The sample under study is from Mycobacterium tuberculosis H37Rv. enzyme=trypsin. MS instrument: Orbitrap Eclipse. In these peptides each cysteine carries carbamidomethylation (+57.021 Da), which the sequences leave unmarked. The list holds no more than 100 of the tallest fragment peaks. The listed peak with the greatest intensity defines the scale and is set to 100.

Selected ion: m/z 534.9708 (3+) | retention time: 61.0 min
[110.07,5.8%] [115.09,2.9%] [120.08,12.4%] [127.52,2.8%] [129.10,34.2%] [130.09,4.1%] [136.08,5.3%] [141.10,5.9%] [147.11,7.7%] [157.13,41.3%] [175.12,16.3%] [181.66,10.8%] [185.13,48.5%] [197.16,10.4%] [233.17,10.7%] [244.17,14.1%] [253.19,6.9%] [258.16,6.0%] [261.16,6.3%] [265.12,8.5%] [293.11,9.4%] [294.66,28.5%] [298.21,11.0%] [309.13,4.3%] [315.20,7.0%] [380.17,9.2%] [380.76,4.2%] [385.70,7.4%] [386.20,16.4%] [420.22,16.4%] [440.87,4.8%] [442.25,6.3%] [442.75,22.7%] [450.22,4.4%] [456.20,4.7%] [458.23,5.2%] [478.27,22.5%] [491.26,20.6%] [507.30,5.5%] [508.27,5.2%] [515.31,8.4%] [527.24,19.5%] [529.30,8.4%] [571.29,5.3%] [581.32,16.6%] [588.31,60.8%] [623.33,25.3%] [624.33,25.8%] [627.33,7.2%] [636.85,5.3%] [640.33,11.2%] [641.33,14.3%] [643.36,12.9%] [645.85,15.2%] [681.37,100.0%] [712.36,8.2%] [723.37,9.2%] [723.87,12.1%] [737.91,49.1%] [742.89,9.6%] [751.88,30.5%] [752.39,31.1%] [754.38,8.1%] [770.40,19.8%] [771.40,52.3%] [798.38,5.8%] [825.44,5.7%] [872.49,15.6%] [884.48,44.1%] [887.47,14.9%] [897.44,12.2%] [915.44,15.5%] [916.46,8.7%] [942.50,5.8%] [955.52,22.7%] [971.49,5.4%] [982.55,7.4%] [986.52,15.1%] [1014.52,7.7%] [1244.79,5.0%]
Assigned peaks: imm. F = 120.08 | y1 = 175.12 | y4(2+) = 258.16 | y4 = 515.31 | b5 = 529.30 | y10(2+) = 581.32 | y5-NH3 = 627.33 | b12(2+) = 636.85 | y11(2+) = 645.85 | y12(2+) = 681.37 | y13(2+) = 737.91 | y7-NH3 = 887.47
Possible peptides: {"KIAESGIFIEPSRR": 0.99}
Molecular formula: C71H119N21O21
Calculated monoisotopic mass: 1601.8889 Da
Mass error: +1.0 ppm
Intensity explained: 21%
Source protein: cAMP/cGMP dual specificity phosphodiesterase Rv0805 (Rv0805, P9WP65)
Species: Mycobacterium tuberculosis
Neutral mass: 1601.891 Da
Order not shown by the fragments: G6-E10, P11-S12
Another precursor seems to contribute: IALFGNHAPK, charge 2, m/z 534.30; its peaks: y1 = 147.11 | b2 = 185.13 | y2 = 244.17 | b3 = 298.21 | y3 = 315.20 | y6 = 623.33 | y7 = 770.40